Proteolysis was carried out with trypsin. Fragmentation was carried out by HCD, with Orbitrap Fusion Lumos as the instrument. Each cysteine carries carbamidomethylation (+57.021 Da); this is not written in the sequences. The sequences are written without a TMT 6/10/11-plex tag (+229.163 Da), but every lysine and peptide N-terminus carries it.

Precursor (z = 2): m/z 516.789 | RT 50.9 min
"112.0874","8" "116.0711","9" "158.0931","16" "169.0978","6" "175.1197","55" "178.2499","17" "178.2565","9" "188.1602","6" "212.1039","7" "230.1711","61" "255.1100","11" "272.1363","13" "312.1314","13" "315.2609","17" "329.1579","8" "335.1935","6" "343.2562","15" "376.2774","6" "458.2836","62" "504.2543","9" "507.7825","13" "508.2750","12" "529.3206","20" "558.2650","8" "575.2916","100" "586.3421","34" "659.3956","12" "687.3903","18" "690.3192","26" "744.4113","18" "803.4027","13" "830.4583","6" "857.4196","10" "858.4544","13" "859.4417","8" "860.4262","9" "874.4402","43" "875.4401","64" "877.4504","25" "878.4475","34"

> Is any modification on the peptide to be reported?
Negative.

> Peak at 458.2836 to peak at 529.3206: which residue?
That is a gap of 71.0370, so it matches alanine (A) (residue mass 71.0371).

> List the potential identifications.
LDAGTGNR, probability 0.99

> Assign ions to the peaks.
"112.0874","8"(imm(R-NH3)) "116.0711","9"(?) "158.0931","16"(y1-NH3) "169.0978","6"(?) "175.1197","55"(y1) "178.2499","17"(?) "178.2565","9"(?) "188.1602","6"(?) "212.1039","7"(?) "230.1711","61"(whole tag) "255.1100","11"(?) "272.1363","13"(y2-NH3) "312.1314","13"(?) "315.2609","17"(a1) "329.1579","8"(y3-NH3) "335.1935","6"(?) "343.2562","15"(b1) "376.2774","6"(?) "458.2836","62"(b2) "504.2543","9"(y5) "507.7825","13"(parent-H2O++) "508.2750","12"(parent-NH3++) "529.3206","20"(b3) "558.2650","8"(y6-NH3) "575.2916","100"(y6) "586.3421","34"(b4) "659.3956","12"(a5) "687.3903","18"(b5) "690.3192","26"(y7) "744.4113","18"(b6) "803.4027","13"(?) "830.4583","6"(a7) "857.4196","10"(?) "858.4544","13"(b7) "859.4417","8"(?) "860.4262","9"(?) "874.4402","43"(?) "875.4401","64"(?) "877.4504","25"(?) "878.4475","34"(?)

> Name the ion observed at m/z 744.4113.
m/z: 744.4113 | Ion: b6 | Description: the first 6 residues (LDAGTG), charge 1+